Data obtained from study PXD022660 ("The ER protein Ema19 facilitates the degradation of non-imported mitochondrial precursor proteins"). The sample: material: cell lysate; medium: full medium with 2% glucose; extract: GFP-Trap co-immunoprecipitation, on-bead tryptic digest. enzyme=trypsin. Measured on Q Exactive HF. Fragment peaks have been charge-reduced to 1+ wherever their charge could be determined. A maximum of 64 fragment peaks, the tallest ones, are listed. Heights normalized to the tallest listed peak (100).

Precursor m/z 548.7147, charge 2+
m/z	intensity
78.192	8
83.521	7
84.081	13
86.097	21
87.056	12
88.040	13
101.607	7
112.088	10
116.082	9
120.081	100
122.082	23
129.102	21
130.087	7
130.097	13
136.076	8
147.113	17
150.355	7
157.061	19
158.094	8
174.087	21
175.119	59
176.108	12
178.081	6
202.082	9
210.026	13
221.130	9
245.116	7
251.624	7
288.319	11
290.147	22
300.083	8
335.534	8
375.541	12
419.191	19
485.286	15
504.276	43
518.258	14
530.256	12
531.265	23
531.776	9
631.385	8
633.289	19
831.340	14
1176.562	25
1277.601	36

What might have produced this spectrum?
- NSDM[Oxidation]DVEDR (99%)

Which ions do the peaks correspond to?
  175.119 y1
  290.147 y2
  419.191 y3
  518.258 y4
  633.289 y5
  202.082 b2
  158.094 y1-NH3
  300.083 b3-NH3
  87.056 a1
  174.087 a2
  88.040 Imm-D
  112.088 Imm-R-NH3

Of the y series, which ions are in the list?
y1, y2, y3, y4 and y5.